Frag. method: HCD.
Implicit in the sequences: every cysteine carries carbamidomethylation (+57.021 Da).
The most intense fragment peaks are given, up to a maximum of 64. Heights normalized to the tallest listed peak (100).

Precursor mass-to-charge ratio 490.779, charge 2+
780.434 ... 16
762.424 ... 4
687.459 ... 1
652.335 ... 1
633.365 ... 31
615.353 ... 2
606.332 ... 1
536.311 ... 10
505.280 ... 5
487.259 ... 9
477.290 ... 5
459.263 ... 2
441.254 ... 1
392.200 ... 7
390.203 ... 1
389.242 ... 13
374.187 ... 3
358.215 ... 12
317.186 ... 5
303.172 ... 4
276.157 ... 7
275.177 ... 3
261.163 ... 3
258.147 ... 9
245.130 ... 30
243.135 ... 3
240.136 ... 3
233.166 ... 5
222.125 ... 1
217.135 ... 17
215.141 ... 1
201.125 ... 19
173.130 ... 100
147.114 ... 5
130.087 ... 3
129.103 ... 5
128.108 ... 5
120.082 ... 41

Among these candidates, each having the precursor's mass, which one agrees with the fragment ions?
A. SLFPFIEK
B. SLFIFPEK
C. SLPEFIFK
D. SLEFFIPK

A, which is SLFPFIEK. Matches (b and y ions) = 8 for A, 6 for B, 3 for C and 3 for D.

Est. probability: 0.99
What each peak is:
  120.082 imm. F
  129.103 y1-H2O
  130.087 y1-NH3
  147.114 y1
  173.130 a2
  201.125 b2
  215.141 internal IE-CO
  217.135 internal FP-CO
  233.166 internal LF-CO
  243.135 internal IE
  245.130 internal FP
  258.147 y2-H2O
  261.163 internal LF
  276.157 y2
  317.186 y5²⁺
  358.215 internal LFP
  389.242 y3
  390.203 internal FIE
  392.200 internal FPF
  487.259 internal PFIE
  536.311 y4
  615.353 y5-H2O
  633.365 y5
  762.424 y6-H2O
  780.434 y6